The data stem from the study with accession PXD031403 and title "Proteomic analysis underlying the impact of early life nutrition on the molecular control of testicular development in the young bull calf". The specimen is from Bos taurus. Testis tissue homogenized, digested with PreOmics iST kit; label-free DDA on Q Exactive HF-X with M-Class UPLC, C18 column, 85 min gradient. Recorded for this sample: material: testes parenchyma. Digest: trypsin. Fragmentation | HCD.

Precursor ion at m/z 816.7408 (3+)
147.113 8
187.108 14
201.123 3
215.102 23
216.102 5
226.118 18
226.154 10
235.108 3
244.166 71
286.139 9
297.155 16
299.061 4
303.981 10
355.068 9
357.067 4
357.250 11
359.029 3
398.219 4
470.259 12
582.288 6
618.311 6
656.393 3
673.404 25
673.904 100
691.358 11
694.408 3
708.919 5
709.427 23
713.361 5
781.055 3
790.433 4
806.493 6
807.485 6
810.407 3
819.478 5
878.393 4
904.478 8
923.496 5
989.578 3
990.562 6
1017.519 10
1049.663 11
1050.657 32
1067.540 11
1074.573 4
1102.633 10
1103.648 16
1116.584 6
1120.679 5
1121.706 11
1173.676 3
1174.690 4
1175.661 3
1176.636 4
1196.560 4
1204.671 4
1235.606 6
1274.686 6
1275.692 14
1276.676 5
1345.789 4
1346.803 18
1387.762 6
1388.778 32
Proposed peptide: LFHISDPLSGANEYNVNTDTLK
Match probability: 90%
Modifications: none
Chemical formula: C108H166N28O37
Error: +1.5 ppm
Explained intensity: 11%
Cleavages seen: 10 of 21
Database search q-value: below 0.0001
Source protein: Ribosomal protein S6 kinase C1 (RPS6KC1, A0A3Q1LWG3)
Neutral mass: 2447.201 Da
Matched peaks: {"y1": 147.113, "b3": 398.219, "b12-NH3^2+": 618.311, "y6": 691.358, "b6": 713.361, "y7": 790.433, "b7": 810.407, "y8": 904.478, "b8": 923.496, "b10": 1067.540, "y10": 1196.560, "b12-NH3": 1235.606}
Likely co-fragmented peptide: DVAPQAPVHFLVIPK (2+, m/z 815.97): b2 215.102, y2 244.166, b3 286.139, y3 357.250, b6 582.288, y10 1120.679, b12 1274.686, y12 1345.789, b13 1387.762